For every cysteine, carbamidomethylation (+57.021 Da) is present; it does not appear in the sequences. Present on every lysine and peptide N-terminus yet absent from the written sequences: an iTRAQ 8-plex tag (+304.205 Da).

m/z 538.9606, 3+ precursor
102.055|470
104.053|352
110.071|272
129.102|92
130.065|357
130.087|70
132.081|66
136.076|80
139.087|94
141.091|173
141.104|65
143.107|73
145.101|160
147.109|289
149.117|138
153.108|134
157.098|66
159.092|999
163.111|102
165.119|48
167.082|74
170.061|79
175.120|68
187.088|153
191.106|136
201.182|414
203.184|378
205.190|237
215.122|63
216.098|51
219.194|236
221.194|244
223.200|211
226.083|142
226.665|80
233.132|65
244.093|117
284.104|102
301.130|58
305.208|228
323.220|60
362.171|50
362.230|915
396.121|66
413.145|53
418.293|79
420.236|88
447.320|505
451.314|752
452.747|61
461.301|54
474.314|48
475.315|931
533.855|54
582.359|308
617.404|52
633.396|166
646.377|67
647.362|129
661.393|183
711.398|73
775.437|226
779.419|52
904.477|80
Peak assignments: 102.055 [Imm-E] | 104.053 [Imm-M] | 159.092 [Imm-W] | 216.098 [internal NE-CO] | 226.083 [internal NE-H2O] | 244.093 [internal NE] | 301.130 [internal WN] | 362.230 [b1] | 447.320 [a2] | 451.314 [y1] | 475.315 [b2] | 582.359 [y2] | 633.396 [a3] | 661.393 [b3] | 711.398 [y3] | 775.437 [b4] | 904.477 [b5]
Putative peptide: GLWNEEMK
Confidence in the match: near certain
Mods: only the fixed ones; Theoretical neutral mass: 1613.8697 Da; Neutral mass: 1613.860 Da; Order not shown by the fragments: none

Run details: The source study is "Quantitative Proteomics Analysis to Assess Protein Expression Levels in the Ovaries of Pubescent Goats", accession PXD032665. Sampled organism(s): Capra hircus. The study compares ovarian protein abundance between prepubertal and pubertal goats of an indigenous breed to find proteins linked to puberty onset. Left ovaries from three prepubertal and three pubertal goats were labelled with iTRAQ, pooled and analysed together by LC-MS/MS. The sample: strain: Anhui white goat; material: ovary; itraq mix: prepubertal and pubertal ovaries. Enzyme used for proteolysis: trypsin. Analysis was carried out on Q Exactive HF.